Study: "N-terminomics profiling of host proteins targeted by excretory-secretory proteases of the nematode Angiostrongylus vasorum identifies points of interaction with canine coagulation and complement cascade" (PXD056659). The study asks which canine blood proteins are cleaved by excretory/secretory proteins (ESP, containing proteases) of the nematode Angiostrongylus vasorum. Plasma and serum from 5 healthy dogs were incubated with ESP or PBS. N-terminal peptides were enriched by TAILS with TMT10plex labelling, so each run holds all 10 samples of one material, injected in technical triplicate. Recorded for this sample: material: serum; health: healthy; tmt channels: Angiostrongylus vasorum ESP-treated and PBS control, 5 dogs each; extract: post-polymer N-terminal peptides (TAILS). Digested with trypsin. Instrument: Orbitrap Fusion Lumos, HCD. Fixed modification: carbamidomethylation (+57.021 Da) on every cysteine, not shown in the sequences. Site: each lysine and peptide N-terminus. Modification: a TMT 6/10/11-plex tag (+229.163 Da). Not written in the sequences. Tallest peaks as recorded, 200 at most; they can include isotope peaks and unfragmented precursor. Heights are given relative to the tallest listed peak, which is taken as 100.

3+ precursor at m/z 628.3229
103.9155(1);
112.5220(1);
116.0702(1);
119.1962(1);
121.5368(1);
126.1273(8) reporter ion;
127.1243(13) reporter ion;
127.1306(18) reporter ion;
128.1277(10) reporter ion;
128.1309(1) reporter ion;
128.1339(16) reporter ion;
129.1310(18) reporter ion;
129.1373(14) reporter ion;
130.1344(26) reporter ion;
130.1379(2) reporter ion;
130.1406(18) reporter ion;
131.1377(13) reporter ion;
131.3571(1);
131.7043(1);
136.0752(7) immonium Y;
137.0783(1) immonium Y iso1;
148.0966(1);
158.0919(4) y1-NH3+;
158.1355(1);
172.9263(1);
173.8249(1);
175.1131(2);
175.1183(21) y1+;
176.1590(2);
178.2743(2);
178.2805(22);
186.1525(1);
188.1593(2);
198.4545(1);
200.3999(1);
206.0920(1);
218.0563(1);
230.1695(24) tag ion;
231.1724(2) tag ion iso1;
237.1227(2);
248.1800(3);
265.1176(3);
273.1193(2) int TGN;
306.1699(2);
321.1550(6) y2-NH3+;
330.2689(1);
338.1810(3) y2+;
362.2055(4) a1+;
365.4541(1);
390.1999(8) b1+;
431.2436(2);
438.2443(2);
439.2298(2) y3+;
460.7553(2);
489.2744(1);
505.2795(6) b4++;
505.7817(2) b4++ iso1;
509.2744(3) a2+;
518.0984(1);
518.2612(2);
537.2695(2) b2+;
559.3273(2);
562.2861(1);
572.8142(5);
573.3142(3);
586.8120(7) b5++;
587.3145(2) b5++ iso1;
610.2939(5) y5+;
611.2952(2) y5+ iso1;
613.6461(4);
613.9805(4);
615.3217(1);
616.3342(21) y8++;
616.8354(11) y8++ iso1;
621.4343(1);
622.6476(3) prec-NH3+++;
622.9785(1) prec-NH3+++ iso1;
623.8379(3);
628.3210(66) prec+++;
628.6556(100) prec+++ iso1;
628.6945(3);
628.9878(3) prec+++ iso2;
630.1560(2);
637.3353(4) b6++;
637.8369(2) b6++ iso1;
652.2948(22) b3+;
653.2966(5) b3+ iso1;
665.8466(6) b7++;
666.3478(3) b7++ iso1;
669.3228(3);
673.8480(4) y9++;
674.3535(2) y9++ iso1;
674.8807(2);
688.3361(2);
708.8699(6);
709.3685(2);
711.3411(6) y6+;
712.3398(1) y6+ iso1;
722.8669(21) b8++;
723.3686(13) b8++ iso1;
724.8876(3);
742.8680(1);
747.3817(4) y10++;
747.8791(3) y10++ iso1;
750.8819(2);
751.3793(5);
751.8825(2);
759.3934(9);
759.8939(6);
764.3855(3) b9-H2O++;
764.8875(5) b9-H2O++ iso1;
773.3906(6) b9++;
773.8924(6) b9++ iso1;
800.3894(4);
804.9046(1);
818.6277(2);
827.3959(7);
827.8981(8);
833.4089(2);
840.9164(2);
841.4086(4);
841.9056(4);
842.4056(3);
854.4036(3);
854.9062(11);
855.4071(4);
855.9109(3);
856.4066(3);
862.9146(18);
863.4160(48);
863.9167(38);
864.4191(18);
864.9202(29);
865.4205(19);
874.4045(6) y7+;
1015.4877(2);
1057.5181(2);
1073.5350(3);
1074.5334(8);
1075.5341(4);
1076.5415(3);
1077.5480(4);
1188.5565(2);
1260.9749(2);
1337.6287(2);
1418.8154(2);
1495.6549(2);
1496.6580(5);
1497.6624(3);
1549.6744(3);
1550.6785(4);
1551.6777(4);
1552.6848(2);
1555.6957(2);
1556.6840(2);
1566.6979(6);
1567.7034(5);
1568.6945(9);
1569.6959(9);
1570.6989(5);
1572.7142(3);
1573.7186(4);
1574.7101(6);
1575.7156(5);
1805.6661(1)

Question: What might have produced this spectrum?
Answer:
  CFDKYTGNTYR (99%)

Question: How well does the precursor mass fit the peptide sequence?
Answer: Using the theoretical m/z of 628.3222, one obtains an error of +1.0 ppm.

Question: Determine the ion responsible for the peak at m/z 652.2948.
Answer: The identity of the m/z 652.2948 peak is b3+: the first 3 residues (CFD), charge 1+.